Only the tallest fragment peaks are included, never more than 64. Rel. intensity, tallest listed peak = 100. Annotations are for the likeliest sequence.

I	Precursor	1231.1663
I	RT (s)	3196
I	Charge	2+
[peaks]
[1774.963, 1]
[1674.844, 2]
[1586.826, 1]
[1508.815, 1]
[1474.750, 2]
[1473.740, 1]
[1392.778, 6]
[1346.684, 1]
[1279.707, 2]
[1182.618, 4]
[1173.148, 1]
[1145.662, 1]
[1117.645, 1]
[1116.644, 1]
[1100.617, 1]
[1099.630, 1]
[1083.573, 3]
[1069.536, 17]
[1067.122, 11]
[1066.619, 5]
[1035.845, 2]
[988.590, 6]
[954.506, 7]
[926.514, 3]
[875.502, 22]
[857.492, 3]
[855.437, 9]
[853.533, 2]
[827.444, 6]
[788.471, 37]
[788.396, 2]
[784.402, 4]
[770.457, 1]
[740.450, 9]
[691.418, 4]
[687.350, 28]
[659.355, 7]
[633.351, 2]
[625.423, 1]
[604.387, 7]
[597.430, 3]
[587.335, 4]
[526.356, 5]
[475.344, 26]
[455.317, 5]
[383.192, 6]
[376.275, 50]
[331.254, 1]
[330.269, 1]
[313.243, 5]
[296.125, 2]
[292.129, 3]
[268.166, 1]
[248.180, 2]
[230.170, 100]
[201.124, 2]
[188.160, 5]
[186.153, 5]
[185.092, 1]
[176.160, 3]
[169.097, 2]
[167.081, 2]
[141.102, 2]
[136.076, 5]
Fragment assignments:
376.275	y1
475.344	y2
604.387	y3
691.418	y4
788.471	y5
875.502	y6
988.590	y7
1116.644	y8
1279.707	y9
1774.963	y14
687.350	b4
784.402	b5
855.437	b6
954.506	b7
1069.536	b8
1182.618	b9
1473.740	b11
1586.826	b12
770.457	y5-H2O
857.492	y6-H2O
659.355	a4
827.444	a6
926.514	a7
141.102	int PA-CO
167.081	int SP-H2O
169.097	int PA
185.092	int SP
201.124	int LS
268.166	int PAV
292.129	int YQ
383.192	int PAVD
136.076	imm Y
230.170	whole tag
1117.645	y8 M+1
1474.750	b11 M+1
Candidates, best first:
1. [+229.1629]-GGDK[+100.0160]PAVDLYQLSPSEVK[+229.1629]: fairly confident
Modifications: a TMT 6/10/11-plex tag on the N-terminus, succinylation on K4 and a TMT 6/10/11-plex tag on K18; Chemical formula: C104[13C]8H179N23[15N]2O36; Mass error: +1.1 ppm; Protein match: Phosphorylase b kinase regulatory subunit beta (Phkb, Q7TSH2); Location: 883-900; Organism: Mus musculus; Measured neutral mass: 2460.318 Da; Residues whose order the peaks leave open: G1-K4

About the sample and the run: Source species: Mus musculus. Sample details: strain: C57BL/6 background; material: tibialis anterior muscle; health: mixed: healthy and Duchenne muscular dystrophy models; time: 16 weeks of age; multiplexed genotypes: wild type, mdx, mdx52 (3 mice each); fraction: IEF fraction 10. Protease: trypsin. Instrument = Q Exactive; fragmentation = HCD.